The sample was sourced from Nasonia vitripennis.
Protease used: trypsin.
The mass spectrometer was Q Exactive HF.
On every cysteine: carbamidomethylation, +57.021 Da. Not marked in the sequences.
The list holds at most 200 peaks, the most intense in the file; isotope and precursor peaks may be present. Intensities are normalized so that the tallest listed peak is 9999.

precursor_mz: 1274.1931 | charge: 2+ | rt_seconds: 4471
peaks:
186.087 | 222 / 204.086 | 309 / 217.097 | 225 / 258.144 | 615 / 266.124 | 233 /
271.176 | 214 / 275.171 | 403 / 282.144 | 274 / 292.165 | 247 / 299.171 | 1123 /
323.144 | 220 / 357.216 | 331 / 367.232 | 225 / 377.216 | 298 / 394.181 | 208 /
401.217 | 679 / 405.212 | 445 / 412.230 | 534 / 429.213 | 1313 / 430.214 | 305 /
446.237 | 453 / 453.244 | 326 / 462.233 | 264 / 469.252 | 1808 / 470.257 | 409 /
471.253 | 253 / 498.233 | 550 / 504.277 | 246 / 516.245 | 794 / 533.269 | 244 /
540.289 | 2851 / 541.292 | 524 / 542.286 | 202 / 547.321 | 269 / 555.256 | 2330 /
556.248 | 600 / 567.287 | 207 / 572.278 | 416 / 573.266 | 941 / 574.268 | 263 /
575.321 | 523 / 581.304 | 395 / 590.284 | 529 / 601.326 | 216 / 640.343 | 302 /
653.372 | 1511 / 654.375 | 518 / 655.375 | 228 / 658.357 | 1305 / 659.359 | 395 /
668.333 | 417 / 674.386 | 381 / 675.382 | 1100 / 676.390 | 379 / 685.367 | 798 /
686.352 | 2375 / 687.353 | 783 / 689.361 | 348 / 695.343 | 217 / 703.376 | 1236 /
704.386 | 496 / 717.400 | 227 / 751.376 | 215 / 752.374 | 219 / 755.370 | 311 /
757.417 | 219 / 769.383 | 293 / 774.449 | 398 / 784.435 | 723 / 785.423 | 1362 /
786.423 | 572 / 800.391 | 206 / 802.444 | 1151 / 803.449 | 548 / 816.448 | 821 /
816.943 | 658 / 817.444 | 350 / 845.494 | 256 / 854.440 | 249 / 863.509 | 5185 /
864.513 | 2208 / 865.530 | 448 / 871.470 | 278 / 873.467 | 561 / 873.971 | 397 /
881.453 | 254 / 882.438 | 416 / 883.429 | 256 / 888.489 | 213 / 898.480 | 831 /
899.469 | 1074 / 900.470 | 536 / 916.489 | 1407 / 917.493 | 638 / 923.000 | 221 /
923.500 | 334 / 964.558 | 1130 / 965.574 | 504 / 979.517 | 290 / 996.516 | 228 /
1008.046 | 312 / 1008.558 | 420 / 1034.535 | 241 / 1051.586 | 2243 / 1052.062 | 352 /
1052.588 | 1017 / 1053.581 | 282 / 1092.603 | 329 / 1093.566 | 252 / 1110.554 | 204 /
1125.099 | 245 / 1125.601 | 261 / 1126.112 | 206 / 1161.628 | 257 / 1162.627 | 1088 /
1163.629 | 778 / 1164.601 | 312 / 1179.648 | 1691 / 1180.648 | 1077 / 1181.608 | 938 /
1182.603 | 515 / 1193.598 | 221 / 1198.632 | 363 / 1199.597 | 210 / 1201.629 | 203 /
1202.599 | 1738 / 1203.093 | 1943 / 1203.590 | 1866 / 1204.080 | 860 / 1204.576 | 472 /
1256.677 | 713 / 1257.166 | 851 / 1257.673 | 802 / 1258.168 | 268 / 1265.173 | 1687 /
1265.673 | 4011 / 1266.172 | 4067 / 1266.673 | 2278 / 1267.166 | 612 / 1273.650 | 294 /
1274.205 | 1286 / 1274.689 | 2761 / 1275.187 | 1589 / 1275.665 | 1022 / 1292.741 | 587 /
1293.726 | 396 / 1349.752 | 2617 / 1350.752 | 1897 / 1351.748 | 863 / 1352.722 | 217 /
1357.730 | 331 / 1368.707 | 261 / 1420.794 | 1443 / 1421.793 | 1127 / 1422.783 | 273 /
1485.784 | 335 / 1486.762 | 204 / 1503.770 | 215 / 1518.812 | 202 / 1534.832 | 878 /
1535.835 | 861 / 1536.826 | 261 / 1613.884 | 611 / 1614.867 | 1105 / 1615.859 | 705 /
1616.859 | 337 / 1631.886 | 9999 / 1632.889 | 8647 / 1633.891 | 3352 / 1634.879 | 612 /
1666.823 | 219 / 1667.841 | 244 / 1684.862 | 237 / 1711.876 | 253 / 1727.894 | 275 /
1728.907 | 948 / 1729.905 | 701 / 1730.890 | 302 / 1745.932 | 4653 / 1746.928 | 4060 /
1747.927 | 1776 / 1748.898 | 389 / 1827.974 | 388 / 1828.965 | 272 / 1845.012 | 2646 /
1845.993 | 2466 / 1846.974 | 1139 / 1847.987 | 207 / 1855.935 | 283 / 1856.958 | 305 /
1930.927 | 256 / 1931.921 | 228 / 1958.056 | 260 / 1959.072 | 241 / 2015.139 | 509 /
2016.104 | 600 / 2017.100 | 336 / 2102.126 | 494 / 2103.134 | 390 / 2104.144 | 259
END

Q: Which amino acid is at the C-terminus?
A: Lysine [K].

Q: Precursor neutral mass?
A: Mass (neutral) 2546.372 Da, computed as (m/z − 1.00728) × 2.

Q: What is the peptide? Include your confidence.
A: QGLFSGIVNPNAGIQSTPIIAGHQK (high)

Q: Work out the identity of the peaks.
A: y2+ at 275.171; y3+ at 412.230; y4+ at 469.252; y5+ at 540.289; y6+ at 653.372; y8+ at 863.509; y9+ at 964.558; y10+ at 1051.586; y11+ at 1179.648; y12+ at 1292.741; y13+ at 1349.752; y13++ at 675.382; y14+ at 1420.794; y15+ at 1534.832; y16+ at 1631.886; y16++ at 816.448; y17+ at 1745.932; y17++ at 873.467; y18+ at 1845.012; y18++ at 923.000; y20++ at 1008.046; y21+ at 2102.126; y22++ at 1125.099; b2+ at 186.087; b3+ at 299.171; b4+ at 446.237; b5+ at 533.269; b7+ at 703.376; b8+ at 802.444; b9+ at 916.489; b12+ at 1198.632; b17+ at 1684.862; y2-NH3+ at 258.144; y11-H2O+ at 1161.628; y11-NH3+ at 1162.627; y16-H2O+ at 1613.884; y16-NH3+ at 1614.867; y17-NH3+ at 1728.907; y18-NH3+ at 1827.974; y24-NH3++ at 1201.629; b3-NH3+ at 282.144; b4-NH3+ at 429.213; b5-NH3+ at 516.245; b6-H2O+ at 572.278; b6-NH3+ at 573.266; b7-H2O+ at 685.367; b7-NH3+ at 686.352; b8-H2O+ at 784.435; b8-NH3+ at 785.423; b9-H2O+ at 898.480; b9-NH3+ at 899.469; b10-NH3+ at 996.516; b11-NH3+ at 1110.554; b12-NH3+ at 1181.608; b17-NH3+ at 1667.841; a3+ at 271.176; a8+ at 774.449; a9+ at 888.489; p-H2O++ at 1265.173; p-NH3++ at 1265.673; int(HQ) at 266.124; int(GHQ) at 323.144; int(SGIV) at 357.216; int(AGHQ) at 394.181; int(GLFS) at 405.212; int(PNAGI) at 453.244; int(PNAGIQ) at 581.304; b4-NH3+ M+1 at 430.214; y4+ M+1 at 470.257; y5+ M+1 at 541.292; b6-NH3+ M+1 at 574.268; y6+ M+1 at 654.375; y6+ M+2 at 655.375; b7-NH3+ M+1 at 687.353; b7+ M+1 at 704.386; b8-NH3+ M+1 at 786.423; b8+ M+1 at 803.449; y16++ M+1 at 816.943; y16++ M+2 at 817.444; y8+ M+1 at 864.513; y17++ M+1 at 873.971; b9-NH3+ M+1 at 900.470; b9+ M+1 at 917.493; y18++ M+1 at 923.500; y10+ M+1 at 1052.588; y22++ M+1 at 1125.601; y22++ M+2 at 1126.112; y11-NH3+ M+1 at 1163.629; y11+ M+1 at 1180.648; b12-NH3+ M+1 at 1182.603; p-NH3++ M+1 at 1266.172; p-NH3++ M+2 at 1266.673; p-NH3++ M+3 at 1267.166; y13+ M+1 at 1350.752; y13+ M+2 at 1351.748; y14+ M+1 at 1421.793; y15+ M+1 at 1535.835; y15+ M+2 at 1536.826; y16-NH3+ M+1 at 1615.859; y16-NH3+ M+2 at 1616.859; y16+ M+1 at 1632.889; y16+ M+2 at 1633.891; y17-NH3+ M+1 at 1729.905; y17+ M+1 at 1746.928; y17+ M+2 at 1747.927; y18-NH3+ M+1 at 1828.965; y21+ M+1 at 2103.134; y21+ M+2 at 2104.144